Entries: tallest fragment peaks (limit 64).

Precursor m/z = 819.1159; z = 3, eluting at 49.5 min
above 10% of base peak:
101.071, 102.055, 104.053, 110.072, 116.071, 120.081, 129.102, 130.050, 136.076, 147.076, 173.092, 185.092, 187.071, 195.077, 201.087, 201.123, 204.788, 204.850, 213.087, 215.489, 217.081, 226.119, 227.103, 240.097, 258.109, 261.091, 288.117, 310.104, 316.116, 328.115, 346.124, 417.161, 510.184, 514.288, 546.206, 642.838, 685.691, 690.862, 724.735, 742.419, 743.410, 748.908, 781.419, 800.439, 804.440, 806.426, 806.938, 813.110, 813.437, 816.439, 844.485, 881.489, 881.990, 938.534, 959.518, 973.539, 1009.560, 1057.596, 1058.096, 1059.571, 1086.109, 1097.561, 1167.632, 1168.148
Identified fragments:
844.485,y8+
959.518,y9+ +D
742.419,y20+++
514.288,b9++
642.838,b11++ +QE
748.908,b13++ +LV
806.426,b14++ +D
213.087,b2-H2O+
881.489,b8-NH3+
1009.560,b9-H2O+
690.862,b12-NH3++
1097.561,b20-NH3++
813.110,precursor-H2O+++
813.437,precursor-NH3+++
288.117,int ASE
101.071,imm. Q
102.055,imm. E
Candidate: TERGRKVAEQELVDASERVGLL, 60%; another sequence or form, 40%

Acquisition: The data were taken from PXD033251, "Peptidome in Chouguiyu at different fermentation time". The sample was obtained from Siniperca chuatsi. Note that the peptides were measured with no protease digestion. The fragmentation method was HCD, and the measurements were made on Q Exactive HF.